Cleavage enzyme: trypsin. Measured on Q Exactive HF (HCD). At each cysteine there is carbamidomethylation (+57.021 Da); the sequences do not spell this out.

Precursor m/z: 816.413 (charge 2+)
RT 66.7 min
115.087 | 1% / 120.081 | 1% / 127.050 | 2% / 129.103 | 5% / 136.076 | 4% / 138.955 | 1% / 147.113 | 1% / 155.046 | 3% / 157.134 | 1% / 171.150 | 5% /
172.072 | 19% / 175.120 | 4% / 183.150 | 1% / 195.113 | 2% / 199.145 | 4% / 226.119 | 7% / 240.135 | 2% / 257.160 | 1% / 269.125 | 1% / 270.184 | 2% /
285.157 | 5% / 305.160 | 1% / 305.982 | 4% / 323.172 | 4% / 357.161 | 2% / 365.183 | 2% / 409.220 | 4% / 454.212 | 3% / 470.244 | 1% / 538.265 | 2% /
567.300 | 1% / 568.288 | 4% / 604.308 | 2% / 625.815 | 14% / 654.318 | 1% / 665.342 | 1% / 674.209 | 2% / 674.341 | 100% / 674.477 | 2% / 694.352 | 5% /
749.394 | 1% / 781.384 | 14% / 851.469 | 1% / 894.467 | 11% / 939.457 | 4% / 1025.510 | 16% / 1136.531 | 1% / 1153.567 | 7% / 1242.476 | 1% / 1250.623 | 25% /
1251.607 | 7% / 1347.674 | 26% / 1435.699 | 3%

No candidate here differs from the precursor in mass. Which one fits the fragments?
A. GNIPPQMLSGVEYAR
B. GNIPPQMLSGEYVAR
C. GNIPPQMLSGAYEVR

A, sequence GNIPPQMLSGVEYAR.

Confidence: very high
Ions assigned: imm(Y) (136.076), b2-NH3 (155.046), b2 (172.072), y1 (175.120), int. PP (195.113), int. PQ (226.119), a3 (257.160), b3 (285.157), int. PPQ (323.172), int. PQM (357.161), b4-NH3 (365.183), y3 (409.220), int. PPQM (454.212), int. PQML (470.244), y4 (538.265), int. PPQML (567.300), y10-H2O++ (568.288), y11++ (625.815), y12++ (674.341), y6 (694.352), y7 (781.384), y8 (894.467), y9 (1025.510), y10 (1153.567), y11 (1250.623), y12 (1347.674)